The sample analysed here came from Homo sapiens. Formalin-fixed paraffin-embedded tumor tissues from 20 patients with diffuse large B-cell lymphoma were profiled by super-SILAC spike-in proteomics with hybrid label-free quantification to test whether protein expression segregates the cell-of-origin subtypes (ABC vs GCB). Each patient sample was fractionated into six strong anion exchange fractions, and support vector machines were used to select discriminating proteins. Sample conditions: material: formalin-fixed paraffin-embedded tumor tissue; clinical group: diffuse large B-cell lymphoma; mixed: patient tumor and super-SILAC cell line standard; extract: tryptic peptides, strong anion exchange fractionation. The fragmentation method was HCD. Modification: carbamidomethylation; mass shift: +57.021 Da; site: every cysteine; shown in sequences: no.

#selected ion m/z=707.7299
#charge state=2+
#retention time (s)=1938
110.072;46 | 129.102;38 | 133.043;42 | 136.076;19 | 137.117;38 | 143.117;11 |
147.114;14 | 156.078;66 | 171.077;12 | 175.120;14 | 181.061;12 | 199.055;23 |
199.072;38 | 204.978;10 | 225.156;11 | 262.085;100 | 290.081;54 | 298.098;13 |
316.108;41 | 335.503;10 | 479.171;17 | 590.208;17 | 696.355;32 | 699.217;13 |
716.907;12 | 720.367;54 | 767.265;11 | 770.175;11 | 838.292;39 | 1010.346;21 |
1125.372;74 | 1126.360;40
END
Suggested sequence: CEN(+0.98)GDACQYCH - firm
Modifications: deamidation on N3 | Elemental formula: C53H75N17O23S3 | Monoisotopic mass: 1413.4384 Da | Error: +4.8 ppm | Order taken from the database: C1-E2, G4-D5, C7-Q8
Ions assigned: 110.072 Imm-H | 133.043 a1 | 136.076 Imm-Y | 156.078 y1 | 262.085 a2 | 290.081 b2 | 298.098 y2-H2O | 316.108 y2 | 479.171 y3 | 590.208 y4-NH3 | 699.217 precursor-NH3(2+) | 767.265 y5 | 838.292 y6 | 1010.346 y8 | 1125.372 y9